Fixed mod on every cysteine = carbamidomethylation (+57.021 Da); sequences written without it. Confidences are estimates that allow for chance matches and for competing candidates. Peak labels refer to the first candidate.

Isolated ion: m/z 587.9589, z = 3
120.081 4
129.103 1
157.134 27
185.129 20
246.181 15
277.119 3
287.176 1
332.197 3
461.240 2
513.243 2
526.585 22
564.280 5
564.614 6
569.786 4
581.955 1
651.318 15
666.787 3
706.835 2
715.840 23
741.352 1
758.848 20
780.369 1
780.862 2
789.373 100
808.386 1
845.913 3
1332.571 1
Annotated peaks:
| m/z | ion |
|---|---|
| 246.181 | y2 +VK |
| 741.352 | y6 |
| 513.243 | y8^2+ +FH |
| 569.786 | y9^2+ +I |
| 651.318 | y10^2+ +Y |
| 715.840 | y11^2+ +E |
| 789.373 | y12^2+ +F |
| 526.585 | y12^3+ |
| 845.913 | y13^2+ +L |
| 564.280 | y13^3+ |
| 185.129 | b2 +AL |
| 332.197 | b3 +F |
| 461.240 | b4 +E |
| 758.848 | b12^2+ |
| 808.386 | b13^2+ +V |
| 129.103 | y1-H2O |
| 706.835 | y11-H2O^2+ |
| 780.369 | y12-H2O^2+ |
| 780.862 | y12-NH3^2+ |
| 157.134 | a2 |
| 581.955 | prec-H2O^3+ |
| 277.119 | FE internal |
| 120.081 | immonium F |
| 564.614 | y13^3+ M+1 |
Plausible peptides:
#1 ALFEYIFHHENDVK (secure)
Mods: none | Intensity explained: 98% | Cleavages seen: 9 of 13 | Measured neutral mass: 1760.855 Da | Order not fixed by the main ion series: F7-H8, H9-D12

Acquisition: The sample: run type: standard. Fragmentation by HCD. The peptides are synthetic standards.